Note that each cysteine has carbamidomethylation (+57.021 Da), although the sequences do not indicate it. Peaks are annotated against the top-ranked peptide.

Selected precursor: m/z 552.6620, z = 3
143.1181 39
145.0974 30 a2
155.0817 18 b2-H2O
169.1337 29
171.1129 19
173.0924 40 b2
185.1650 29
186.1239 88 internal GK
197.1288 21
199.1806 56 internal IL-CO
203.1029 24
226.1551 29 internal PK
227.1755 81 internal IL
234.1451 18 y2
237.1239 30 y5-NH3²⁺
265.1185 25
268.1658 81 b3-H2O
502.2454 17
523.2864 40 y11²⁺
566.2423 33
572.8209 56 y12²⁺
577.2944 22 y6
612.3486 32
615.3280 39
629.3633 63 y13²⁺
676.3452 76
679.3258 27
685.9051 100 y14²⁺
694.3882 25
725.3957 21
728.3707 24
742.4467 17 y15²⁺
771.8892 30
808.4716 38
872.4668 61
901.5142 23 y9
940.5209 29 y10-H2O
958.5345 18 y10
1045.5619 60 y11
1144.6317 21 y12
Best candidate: ATILLVSGPKVSQAGKS (almost certain, 99%)
Molecular formula: C73H130N20O23
Monoisotopic mass: 1654.9618 Da
Mass error: +1.4 ppm
Intensity explained: 60%
Bond coverage: 9 of 16
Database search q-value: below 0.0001
Source protein: Sialic acid-binding Ig-like lectin 5 (Siglec5, Q920G3)
Location: 415-431
Observed mass: 1654.964 Da
Order not shown by the fragments: A1-T2, P9-V11, S12-G15, K16-S17

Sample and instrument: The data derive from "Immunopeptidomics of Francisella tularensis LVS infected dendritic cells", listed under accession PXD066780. MHC-II (I-Ab) complexes were immunoprecipitated with Y-3P antibody, acid-eluted and cleaned by SCX and C18 solid-phase extraction. Bacterial pellets were lysed in SDC and digested with Lys-C/trypsin. Nano-LC C18 reversed phase with positive-mode HCD DDA on a Q Exactive. Enzyme field: none; sample not digested. Instrument of acquisition: Q Exactive.